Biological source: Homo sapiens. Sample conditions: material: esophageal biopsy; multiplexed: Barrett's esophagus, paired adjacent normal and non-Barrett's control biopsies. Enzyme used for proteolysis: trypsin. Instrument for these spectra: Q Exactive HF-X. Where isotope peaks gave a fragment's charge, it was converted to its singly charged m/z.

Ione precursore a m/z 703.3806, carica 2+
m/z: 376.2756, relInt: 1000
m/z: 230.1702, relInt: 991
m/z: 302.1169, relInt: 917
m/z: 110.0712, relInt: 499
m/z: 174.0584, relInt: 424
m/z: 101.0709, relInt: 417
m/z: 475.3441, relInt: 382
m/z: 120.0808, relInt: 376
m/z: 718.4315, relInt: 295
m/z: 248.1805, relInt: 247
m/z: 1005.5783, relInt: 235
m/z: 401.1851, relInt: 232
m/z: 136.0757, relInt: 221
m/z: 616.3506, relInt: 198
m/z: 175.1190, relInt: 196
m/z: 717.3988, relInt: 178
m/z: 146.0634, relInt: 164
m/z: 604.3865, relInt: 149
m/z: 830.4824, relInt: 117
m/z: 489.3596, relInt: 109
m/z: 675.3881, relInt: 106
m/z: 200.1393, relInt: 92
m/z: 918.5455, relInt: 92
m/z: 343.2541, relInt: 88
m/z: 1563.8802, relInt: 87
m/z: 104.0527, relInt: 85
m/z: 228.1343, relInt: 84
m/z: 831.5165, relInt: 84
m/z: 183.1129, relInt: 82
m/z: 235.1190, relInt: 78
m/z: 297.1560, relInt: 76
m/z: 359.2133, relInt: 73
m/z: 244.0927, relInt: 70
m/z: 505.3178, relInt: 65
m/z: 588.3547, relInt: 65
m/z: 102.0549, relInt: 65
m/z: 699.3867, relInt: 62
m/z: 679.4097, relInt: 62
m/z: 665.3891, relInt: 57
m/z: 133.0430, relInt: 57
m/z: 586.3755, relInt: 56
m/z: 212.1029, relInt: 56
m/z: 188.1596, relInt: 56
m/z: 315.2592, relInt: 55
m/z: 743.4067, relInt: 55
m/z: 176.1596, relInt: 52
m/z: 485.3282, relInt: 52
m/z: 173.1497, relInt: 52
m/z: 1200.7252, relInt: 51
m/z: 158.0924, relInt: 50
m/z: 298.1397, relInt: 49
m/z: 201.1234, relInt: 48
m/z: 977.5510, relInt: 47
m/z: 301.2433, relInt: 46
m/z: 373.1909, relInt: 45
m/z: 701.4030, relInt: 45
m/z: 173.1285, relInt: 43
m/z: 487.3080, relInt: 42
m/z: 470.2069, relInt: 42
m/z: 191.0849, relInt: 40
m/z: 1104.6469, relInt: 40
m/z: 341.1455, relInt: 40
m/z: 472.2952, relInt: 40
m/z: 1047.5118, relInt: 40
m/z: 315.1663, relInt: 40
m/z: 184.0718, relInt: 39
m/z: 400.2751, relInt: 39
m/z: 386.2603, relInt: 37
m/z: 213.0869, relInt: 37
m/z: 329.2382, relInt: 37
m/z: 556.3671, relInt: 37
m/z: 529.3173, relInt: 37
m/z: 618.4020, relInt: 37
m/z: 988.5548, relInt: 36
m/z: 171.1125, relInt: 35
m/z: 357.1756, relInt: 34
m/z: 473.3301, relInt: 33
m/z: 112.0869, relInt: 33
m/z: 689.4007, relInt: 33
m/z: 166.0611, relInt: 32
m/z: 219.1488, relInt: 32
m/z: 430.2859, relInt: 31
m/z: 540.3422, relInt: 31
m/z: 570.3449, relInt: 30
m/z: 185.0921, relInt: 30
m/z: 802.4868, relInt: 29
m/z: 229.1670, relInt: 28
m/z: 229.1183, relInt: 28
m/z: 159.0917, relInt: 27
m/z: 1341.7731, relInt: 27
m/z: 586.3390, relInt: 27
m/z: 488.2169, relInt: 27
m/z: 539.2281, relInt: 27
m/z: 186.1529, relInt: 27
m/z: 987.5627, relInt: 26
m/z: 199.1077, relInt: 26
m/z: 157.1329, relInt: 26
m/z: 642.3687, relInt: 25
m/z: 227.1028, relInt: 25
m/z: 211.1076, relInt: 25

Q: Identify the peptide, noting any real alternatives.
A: [Acetyl]-MQVSSLNEVK[TMT6plex] (prob. 0.99)

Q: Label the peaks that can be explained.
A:
  101.07 immonium Q
  102.05 immonium E
  104.05 immonium M
  146.06 a1
  174.06 b1
  230.17 intact tag
  297.16 internal QVS-H2O
  302.12 b2
  315.17 internal QVS
  357.18 internal LNE
  373.19 a3
  376.28 y1
  401.19 b3
  470.21 b4-H2O
  475.34 y2
  488.22 b4
  586.38 y3-H2O
  604.39 y3
  701.40 y4-NH3
  718.43 y4
  831.52 y5
  918.55 y6
  987.56 y7-H2O
  988.55 y7-NH3
  1005.58 y7
  1104.65 y8